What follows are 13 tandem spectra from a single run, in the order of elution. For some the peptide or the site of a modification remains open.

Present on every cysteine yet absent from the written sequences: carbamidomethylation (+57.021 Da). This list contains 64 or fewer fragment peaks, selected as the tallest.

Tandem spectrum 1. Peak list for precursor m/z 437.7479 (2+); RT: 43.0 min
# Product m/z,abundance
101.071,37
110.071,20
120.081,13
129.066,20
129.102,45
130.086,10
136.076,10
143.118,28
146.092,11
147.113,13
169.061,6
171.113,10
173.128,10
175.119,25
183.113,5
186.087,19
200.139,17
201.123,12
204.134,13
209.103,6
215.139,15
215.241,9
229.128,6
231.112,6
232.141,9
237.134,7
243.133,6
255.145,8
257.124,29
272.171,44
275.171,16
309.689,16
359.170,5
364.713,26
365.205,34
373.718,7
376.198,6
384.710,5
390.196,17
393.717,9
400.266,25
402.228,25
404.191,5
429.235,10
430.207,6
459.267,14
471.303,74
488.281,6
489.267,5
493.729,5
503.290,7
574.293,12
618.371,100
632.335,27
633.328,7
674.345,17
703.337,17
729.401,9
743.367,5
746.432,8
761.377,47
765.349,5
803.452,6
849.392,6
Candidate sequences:
1. AGQFAKPR: 99%
Precursor error: -1.0 ppm | Bond coverage: 7 of 7 | Neutral mass: 873.481 Da | Peptide ends: one end was not made by the enzyme
Ions assigned: 175.119 [y_1] | 272.171 [y_2] | 400.266 [y_3] | 471.303 [y_4] | 618.371 [y_5] | 309.689 [y_5(2+)] | 746.432 [y_6] | 373.718 [y_6(2+)] | 803.452 [y_7] | 402.228 [y_7(2+)] | 129.066 [b_2] | 257.124 [b_3] | 404.191 [b_4] | 255.145 [y_2-17] | 729.401 [y_6-17] | 365.205 [y_6-17(2+)] | 393.717 [y_7-17(2+)] | 101.071 [a_2] | 229.128 [a_3] | 376.198 [a_4] | 429.235 [p-17(2+)] | 186.087 [int(GQ)] | 200.139 [int(AK)] | 120.081 [immonium F]

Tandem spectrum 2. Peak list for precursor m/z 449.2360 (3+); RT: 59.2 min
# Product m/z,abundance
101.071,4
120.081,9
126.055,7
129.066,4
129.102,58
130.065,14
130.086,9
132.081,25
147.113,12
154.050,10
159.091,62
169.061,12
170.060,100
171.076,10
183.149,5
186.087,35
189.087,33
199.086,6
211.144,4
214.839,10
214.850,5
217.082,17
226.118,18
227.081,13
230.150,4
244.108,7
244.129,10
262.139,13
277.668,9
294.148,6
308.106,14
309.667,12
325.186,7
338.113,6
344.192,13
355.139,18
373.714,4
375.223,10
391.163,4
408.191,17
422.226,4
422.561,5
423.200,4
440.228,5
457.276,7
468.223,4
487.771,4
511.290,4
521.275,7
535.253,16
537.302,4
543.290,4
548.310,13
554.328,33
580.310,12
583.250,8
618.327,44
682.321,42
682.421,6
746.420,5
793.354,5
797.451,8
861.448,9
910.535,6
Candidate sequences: no peptide assigned
Neutral mass: 1344.686 Da

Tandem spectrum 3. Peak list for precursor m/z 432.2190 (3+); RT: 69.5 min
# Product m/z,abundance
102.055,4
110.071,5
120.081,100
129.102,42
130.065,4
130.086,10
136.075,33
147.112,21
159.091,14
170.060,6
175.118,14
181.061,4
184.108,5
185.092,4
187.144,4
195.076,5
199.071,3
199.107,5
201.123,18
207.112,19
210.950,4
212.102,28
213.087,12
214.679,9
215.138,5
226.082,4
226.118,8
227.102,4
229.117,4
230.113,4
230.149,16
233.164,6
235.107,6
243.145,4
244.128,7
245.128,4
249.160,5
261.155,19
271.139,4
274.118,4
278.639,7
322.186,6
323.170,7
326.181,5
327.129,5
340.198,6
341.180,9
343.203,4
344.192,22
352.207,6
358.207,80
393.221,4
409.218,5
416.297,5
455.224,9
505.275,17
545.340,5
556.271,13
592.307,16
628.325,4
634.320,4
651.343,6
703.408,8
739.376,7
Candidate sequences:
1. SK[+14.0157]NPDFSFPNK: 85%
Precursor error: -0.1 ppm | Bond coverage: 8 of 10 | Neutral mass: 1293.635 Da
Ions assigned: 147.112 [y_1] | 261.155 [y_2] | 358.207 [y_3] | 505.275 [y_4] | 592.307 [y_5] | 739.376 [y_6] | 230.149 [b_2] | 344.192 [b_3] | 556.271 [b_5] | 278.639 [b_5(2+)] | 129.102 [y_1-18] | 130.086 [y_1-17] | 243.145 [y_2-18] | 244.128 [y_2-17] | 340.198 [y_3-18] | 341.180 [y_3-17] | 326.181 [b_3-18] | 184.108 [int(NP-28)] | 185.092 [int(PD-28)] | 207.112 [int(FS-28)] | 212.102 [int(NP)] | 213.087 [int(PD)] | 235.107 [int(FS)] | 245.128 [int(FP)] | 327.129 [int(NPD)] | 120.081 [immonium F]

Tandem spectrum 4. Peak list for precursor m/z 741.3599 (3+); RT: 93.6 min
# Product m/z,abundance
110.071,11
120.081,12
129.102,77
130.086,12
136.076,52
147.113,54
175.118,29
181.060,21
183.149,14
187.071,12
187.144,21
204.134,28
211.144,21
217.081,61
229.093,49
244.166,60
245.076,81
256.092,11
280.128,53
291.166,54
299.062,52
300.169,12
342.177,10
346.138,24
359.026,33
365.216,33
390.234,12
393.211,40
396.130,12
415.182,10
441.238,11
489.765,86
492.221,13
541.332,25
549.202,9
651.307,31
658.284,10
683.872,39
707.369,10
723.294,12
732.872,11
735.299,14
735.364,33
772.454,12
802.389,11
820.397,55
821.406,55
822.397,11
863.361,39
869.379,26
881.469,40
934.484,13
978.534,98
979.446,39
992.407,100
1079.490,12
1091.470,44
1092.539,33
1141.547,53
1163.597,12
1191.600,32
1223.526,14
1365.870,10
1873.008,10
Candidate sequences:
1. N[+0.9840]ELGIEHTTTM[+15.9949]PPENPSLPK: 90%
Precursor error: +0.3 ppm | Bond coverage: 7 of 19 | Neutral mass: 2221.058 Da
Ions assigned: 147.113 [y_1] | 244.166 [y_2] | 541.332 [y_5] | 881.469 [y_8] | 441.238 [y_8(2+)] | 489.765 [y_9(2+)] | 245.076 [b_2] | 415.182 [b_4] | 129.102 [y_1-18] | 130.086 [y_1-17] | 1079.490 [b_10-18] | 217.081 [a_2] | 110.071 [immonium H]

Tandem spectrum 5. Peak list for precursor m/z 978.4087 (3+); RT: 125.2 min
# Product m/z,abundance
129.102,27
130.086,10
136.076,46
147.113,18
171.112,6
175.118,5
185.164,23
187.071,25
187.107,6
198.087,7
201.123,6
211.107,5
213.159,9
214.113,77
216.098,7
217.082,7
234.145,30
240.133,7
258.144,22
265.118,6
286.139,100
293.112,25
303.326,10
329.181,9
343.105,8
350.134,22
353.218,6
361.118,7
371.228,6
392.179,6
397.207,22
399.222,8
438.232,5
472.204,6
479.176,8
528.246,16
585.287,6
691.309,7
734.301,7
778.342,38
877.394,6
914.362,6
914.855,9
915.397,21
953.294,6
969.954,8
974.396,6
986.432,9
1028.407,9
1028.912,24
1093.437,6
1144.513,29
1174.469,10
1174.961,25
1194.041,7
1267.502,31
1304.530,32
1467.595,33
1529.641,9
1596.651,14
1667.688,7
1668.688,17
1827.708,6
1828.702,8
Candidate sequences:
1. SDVPGEYEVECAEYCGTAHSYMYSK at M+1: 90%
Bond coverage: 17 of 24 | Neutral mass: 2932.204 Da (M+1 peak)
Ions assigned: 147.113 [y_1] | 234.145 [y_2] | 397.207 [y_3] | 528.246 [y_4] | 691.309 [y_5] | 778.342 [y_6] | 915.397 [y_7] | 986.432 [y_8] | 1144.513 [y_10] | 1304.530 [y_11] | 1467.595 [y_12] | 734.301 [y_12(2+)] | 1596.651 [y_13] | 1667.688 [y_14] | 1827.708 [y_15] | 914.362 [y_15(2+)] | 1028.407 [y_17(2+)] | 1174.469 [y_19(2+)] | 1267.502 [y_21(2+)] | 129.102 [y_1-18] | 130.086 [y_1-17] | 343.105 [int(ECA-18)] | 350.134 [int(GEY)] | 361.118 [int(ECA)] | 392.179 [int(YEV)] | 479.176 [int(GEYE)] | 136.076 [immonium Y] | 914.855 [y_15(2+) iso1] | 1028.912 [y_17(2+) iso1] | 1174.961 [y_19(2+) iso1] | 1668.688 [y_14 iso1] | 1828.702 [y_15 iso1]

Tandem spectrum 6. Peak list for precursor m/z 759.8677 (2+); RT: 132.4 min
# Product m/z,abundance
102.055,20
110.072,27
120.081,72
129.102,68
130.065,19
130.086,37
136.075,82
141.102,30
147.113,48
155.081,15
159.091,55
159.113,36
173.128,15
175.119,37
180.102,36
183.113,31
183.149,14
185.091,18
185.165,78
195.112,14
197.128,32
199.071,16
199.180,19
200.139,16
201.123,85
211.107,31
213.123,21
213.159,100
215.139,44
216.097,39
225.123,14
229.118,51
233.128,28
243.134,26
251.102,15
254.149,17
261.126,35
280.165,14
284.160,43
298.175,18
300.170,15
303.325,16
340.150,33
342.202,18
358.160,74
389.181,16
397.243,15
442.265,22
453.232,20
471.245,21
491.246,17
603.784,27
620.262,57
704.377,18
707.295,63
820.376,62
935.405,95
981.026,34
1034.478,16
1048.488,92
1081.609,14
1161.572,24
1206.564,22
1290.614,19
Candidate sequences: none found
Neutral mass: 1517.721 Da

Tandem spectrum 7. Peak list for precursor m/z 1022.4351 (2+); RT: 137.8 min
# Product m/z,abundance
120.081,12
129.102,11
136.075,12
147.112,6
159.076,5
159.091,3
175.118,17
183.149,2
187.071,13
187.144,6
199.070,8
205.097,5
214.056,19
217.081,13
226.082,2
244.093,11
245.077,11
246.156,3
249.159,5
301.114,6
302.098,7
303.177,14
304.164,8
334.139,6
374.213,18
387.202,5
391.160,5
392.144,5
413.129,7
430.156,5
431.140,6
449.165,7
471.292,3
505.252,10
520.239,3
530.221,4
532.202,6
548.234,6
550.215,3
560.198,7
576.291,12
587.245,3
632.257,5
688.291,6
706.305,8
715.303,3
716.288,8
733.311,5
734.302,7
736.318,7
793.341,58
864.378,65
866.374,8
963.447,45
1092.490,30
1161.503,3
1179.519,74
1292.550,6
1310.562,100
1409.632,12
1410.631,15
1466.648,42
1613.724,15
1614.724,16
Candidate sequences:
1. GEN[+0.9840]EFGVMSEVAGCAMAGAR: 60%
2. GENEFGVMSEVAGCAMAGAR at M+1: 40%
The extra dalton could be deamidation or an isotope peak.
Neutral mass: 2042.856 Da
Ions assigned for the leading candidate: 175.118 [y_1] | 246.156 [y_2] | 303.177 [y_3] | 374.213 [y_4] | 505.252 [y_5] | 576.291 [y_6] | 736.318 [y_7] | 793.341 [y_8] | 864.378 [y_9] | 963.447 [y_10] | 1092.490 [y_11] | 1179.519 [y_12] | 1310.562 [y_13] | 1409.632 [y_14] | 1466.648 [y_15] | 1613.724 [y_16] | 187.071 [b_2] | 302.098 [b_3] | 431.140 [b_4] | 734.302 [b_7] | 1161.503 [y_12-18] | 1292.550 [y_13-18] | 413.129 [b_4-18] | 560.198 [b_5-18] | 716.288 [b_7-18] | 159.076 [a_2] | 706.305 [a_7] | 199.070 [int(SE-18)] | 205.097 [int(FG)] | 217.081 [int(SE)] | 245.077 [int(EN[+0.9840])] | 304.164 [int(FGV)] | 334.139 [int(EFG)] | 392.144 [int(N[+0.9840]EF)] | 449.165 [int(N[+0.9840]EFG)] | 120.081 [immonium F] | 1410.631 [y_14 iso1] | 1614.724 [y_16 iso1]

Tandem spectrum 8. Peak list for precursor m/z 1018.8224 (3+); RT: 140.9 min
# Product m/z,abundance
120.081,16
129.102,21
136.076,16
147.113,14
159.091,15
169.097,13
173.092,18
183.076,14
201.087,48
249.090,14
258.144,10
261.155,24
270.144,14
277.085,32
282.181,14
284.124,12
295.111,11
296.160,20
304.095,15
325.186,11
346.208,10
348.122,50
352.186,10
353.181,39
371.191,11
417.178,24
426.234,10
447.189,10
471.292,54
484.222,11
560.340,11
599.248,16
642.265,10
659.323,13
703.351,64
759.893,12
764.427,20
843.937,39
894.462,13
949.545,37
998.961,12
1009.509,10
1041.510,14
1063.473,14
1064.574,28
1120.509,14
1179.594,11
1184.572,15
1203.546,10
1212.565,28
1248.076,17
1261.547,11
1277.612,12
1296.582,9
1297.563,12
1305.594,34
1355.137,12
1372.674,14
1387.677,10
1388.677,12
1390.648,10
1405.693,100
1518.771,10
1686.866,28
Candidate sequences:
1. EALGMDAGDIFM[+15.9949]TPALPEDN[+0.9840]GKGFTLAQK: 99%
Precursor error: +3.0 ppm | Bond coverage: 15 of 28 | Neutral mass: 3053.445 Da
Ions assigned: 147.113 [y_1] | 346.208 [y_3] | 560.340 [y_5] | 764.427 [y_7] | 949.545 [y_9] | 1064.574 [y_10] | 1179.594 [y_11] | 1405.693 [y_13] | 703.351 [y_13(2+)] | 1518.771 [y_14] | 759.893 [y_14(2+)] | 1686.866 [y_16] | 843.937 [y_16(2+)] | 894.462 [y_17(2+)] | 1041.510 [y_19(2+)] | 201.087 [b_2] | 371.191 [b_4] | 1390.648 [b_27(2+)] | 129.102 [y_1-18] | 258.144 [y_2-17] | 1387.677 [y_13-18] | 1388.677 [y_13-17] | 1009.509 [y_19-64(2+)] | 183.076 [b_2-18] | 296.160 [b_3-18] | 353.181 [b_4-18] | 484.222 [b_5-18] | 599.248 [b_6-18] | 173.092 [a_2] | 169.097 [int(PA)] | 249.090 [int(M[+15.9949]T)] | 270.144 [int(TPA)] | 282.181 [int(PAL)] | 295.111 [int(FM[+15.9949])] | 304.095 [int(GMD)] | 417.178 [int(LGMD)] | 120.081 [immonium F]

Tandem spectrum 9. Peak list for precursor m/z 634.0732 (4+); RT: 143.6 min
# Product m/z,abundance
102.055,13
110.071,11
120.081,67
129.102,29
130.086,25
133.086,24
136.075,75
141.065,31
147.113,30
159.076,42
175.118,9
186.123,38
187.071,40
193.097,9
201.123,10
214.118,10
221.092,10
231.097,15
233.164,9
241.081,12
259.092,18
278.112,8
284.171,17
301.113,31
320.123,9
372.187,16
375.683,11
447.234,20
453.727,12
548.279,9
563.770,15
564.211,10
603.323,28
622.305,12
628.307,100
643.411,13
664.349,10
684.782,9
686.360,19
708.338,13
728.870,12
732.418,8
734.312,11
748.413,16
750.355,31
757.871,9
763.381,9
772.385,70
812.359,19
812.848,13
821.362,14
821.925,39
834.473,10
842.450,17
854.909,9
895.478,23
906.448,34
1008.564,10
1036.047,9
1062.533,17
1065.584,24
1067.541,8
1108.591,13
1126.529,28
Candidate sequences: no reliable match
Neutral mass: 2532.264 Da

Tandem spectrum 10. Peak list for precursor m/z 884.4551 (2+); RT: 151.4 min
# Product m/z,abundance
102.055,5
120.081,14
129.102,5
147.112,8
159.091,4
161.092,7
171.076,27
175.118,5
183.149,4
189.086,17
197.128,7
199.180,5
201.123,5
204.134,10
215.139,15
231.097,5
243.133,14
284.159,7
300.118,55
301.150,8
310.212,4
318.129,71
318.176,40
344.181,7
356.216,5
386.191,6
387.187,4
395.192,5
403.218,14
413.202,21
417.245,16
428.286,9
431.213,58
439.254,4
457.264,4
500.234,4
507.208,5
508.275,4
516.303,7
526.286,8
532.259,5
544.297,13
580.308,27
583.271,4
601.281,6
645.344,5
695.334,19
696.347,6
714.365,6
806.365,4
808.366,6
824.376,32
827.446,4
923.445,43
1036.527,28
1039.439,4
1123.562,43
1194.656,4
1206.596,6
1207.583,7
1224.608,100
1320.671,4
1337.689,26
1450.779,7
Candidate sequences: unknown
Neutral mass: 1766.896 Da

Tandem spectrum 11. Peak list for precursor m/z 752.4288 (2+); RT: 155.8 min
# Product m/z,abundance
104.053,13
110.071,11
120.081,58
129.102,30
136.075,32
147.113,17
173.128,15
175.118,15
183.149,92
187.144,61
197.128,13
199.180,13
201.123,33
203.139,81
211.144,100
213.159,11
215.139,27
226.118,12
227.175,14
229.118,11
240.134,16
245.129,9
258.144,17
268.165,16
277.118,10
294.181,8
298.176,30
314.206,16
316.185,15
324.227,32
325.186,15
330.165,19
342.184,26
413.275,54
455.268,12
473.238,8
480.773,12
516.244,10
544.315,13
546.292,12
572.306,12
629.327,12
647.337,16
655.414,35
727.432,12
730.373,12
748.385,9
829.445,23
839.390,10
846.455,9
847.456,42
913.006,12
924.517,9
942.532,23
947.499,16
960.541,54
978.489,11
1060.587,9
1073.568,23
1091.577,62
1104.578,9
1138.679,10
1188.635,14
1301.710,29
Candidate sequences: no peptide assigned
Neutral mass: 1502.843 Da

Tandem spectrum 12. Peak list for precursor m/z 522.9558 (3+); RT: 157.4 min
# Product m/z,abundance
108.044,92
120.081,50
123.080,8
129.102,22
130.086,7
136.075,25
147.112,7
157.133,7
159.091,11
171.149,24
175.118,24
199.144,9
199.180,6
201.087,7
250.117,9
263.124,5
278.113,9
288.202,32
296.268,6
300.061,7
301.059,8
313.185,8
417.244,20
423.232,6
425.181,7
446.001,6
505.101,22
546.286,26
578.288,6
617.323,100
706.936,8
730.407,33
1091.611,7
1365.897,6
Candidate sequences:
1. VVNYFTLIAQ[+0.9840]EIR: 99%
Precursor error: +0.1 ppm | Bond coverage: 9 of 12 | Neutral mass: 1565.846 Da
Ions assigned: 175.118 [y_1] | 288.202 [y_2] | 417.244 [y_3] | 546.286 [y_4] | 617.323 [y_5] | 730.407 [y_6] | 1091.611 [y_9] | 199.144 [b_2] | 313.185 [b_3] | 171.149 [a_2] | 201.087 [int(AQ[+0.9840])] | 250.117 [int(NY-28)] | 278.113 [int(NY)] | 425.181 [int(NYF)] | 120.081 [immonium F] | 136.075 [immonium Y]

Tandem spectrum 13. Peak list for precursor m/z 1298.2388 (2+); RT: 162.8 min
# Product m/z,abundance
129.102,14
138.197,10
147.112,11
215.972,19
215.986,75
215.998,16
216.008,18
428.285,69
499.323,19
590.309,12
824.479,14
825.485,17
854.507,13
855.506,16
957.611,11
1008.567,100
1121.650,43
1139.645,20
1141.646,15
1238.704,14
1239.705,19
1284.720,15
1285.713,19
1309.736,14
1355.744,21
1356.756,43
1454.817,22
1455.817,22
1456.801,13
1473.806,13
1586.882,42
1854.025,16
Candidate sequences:
1. NKGVQTLLDAVVAYLPSPVEAPAIK at M+2: 90%
Bond coverage: 10 of 24 | Neutral mass: 2594.463 Da (M+2 peak)
Ions assigned: 147.112 [y_1] | 428.285 [y_4] | 499.323 [y_5] | 824.479 [y_8] | 1008.567 [y_10] | 1121.650 [y_11] | 1284.720 [y_12] | 1355.744 [y_13] | 1454.817 [y_14] | 854.507 [b_8] | 1139.645 [b_11] | 1238.704 [b_12] | 1309.736 [b_13] | 129.102 [y_1-18] | 825.485 [y_8 iso1] | 855.506 [b_8 iso1] | 1239.705 [b_12 iso1] | 1285.713 [y_12 iso1] | 1356.756 [y_13 iso1] | 1455.817 [y_14 iso1]

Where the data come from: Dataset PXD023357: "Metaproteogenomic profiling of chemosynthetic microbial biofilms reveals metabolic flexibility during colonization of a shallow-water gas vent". Conditions of this sample: organism: microbial mat metagenome (Epsilon- and Gammaproteobacteria); material: filamentous microbial biofilm; setting: shallow-water marine gas vent, about 3 m depth; extract: total protein, Laemmli buffer and urea, in-gel trypsin digest; method: label-free nanoLC-MS/MS, C18, Q Exactive HF, data-dependent acquisition. The enzyme used for digestion was trypsin.